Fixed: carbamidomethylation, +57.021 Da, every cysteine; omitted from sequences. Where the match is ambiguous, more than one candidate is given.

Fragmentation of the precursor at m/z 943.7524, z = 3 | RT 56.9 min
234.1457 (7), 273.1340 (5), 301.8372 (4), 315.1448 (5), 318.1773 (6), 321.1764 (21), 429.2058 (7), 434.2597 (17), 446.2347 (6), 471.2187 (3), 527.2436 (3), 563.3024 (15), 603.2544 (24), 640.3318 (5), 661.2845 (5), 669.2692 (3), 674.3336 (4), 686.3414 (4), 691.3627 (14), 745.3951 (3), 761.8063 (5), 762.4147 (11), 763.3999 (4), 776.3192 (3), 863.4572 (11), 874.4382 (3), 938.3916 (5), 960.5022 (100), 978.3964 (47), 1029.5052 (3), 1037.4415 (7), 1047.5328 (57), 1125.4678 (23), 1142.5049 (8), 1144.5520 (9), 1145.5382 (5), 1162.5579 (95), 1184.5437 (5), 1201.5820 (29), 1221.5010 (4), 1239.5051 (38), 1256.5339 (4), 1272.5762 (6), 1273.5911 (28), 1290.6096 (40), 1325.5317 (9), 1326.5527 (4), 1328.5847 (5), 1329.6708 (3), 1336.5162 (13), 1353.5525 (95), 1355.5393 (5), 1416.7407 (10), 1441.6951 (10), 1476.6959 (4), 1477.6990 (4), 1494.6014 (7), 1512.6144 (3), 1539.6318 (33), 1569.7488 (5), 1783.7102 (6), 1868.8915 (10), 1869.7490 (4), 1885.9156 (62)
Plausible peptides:
1. AMDERPYDFNNWQDSPTAQELSSK, probability 0.99
Mods: none; Molecular formula: C121H177N33O44S; Monoisotopic mass: 2828.2348 Da; Bond coverage: 14 of 23; Precursor neutral mass: 2828.235 Da; Residues the ladder does not order: A1-R5, P6-D8, P16-A18, S23-K24
Fragment ions:
234.1457 7 y2+
273.1340 5 ?
301.8372 4 ?
315.1448 5 int WQ
318.1773 6 ?
321.1764 21 y3+
429.2058 7 ?
434.2597 17 y4+
446.2347 6 ?
471.2187 3 ?
527.2436 3 int PTAQE
563.3024 15 y5+
603.2544 24 b5+
640.3318 5 int PTAQEL
661.2845 5 ?
669.2692 3 ?
674.3336 4 y6-NH3+
686.3414 4 ?
691.3627 14 y6+
745.3951 3 ?
761.8063 5 b12-NH3++
762.4147 11 ?
763.3999 4 ?
776.3192 3 ?
863.4572 11 ?
874.4382 3 ?
938.3916 5 ?
960.5022 100 y9+
978.3964 47 b8+
1029.5052 3 ?
1037.4415 7 ?
1047.5328 57 y10+
1125.4678 23 b9+
1142.5049 8 ?
1144.5520 9 y11-H2O+
1145.5382 5 y11-NH3+
1162.5579 95 y11+
1184.5437 5 ?
1201.5820 29 ?
1221.5010 4 b10-H2O+
1239.5051 38 b10+
1256.5339 4 ?
1272.5762 6 ?
1273.5911 28 y12-NH3+
1290.6096 40 y12+
1325.5317 9 ?
1326.5527 4 ?
1328.5847 5 ?
1329.6708 3 ?
1336.5162 13 b11-NH3+
1353.5525 95 b11+
1355.5393 5 ?
1416.7407 10 ?
1441.6951 10 ?
1476.6959 4 y13+
1477.6990 4 y13+ isotope
1494.6014 7 ?
1512.6144 3 ?
1539.6318 33 b12+
1569.7488 5 ?
1783.7102 6 ?
1868.8915 10 ?
1869.7490 4 b15+
1885.9156 62 ?

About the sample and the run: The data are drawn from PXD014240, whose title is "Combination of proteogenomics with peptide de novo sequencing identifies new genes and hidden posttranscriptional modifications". The sample was obtained from Sordaria macrospora. The sample: strain: R19027 (wild type); genotype: wild type; genome: PRJNA391581; material: mycelium; time: 7 days; medium: BMM liquid medium; method: trypsin digestion, pH 8. The proteins had been digested by trypsin.